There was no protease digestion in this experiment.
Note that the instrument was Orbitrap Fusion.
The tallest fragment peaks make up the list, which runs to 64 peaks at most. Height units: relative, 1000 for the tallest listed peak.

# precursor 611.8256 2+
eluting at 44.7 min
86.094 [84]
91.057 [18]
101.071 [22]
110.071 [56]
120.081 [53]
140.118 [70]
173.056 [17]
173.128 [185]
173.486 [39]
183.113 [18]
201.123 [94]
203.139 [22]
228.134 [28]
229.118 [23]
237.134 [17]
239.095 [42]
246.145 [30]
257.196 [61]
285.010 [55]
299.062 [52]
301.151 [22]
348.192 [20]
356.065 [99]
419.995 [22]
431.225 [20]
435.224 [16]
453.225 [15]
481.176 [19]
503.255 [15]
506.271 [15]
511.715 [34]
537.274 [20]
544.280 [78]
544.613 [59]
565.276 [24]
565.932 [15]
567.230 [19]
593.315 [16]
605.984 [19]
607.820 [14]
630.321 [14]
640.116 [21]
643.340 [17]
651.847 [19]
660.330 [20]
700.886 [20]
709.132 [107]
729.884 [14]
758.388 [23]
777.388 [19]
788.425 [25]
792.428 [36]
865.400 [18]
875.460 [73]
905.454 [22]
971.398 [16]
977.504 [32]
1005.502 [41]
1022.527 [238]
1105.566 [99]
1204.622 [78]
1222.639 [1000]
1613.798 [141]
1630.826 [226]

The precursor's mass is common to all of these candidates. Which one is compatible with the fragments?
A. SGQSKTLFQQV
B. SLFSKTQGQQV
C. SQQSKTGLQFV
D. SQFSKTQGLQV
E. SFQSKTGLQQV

SLFSKTQGQQV, listed as B. Count the b and y ions that match: 3 for A, 12 for B, 2 for C, 3 for D and 3 for E.

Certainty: 0.99
Marked peaks:
m/z 86.09: imm. L/I
m/z 101.07: imm. Q
m/z 120.08: imm. F
m/z 173.13: a2
m/z 183.11: b2-H2O
m/z 201.12: b2
m/z 228.13: y2-H2O
m/z 229.12: y2-NH3
m/z 246.15: y2
m/z 348.19: b3
m/z 431.23: y4
m/z 435.22: b4
m/z 503.26: y9-NH3++
m/z 544.28: b10-H2O++
m/z 660.33: y6
m/z 788.43: y7
m/z 792.43: b7
m/z 875.46: y8
m/z 977.50: b9
m/z 1005.50: y9-NH3
m/z 1022.53: y9
m/z 1105.57: b10
m/z 1222.64: precursor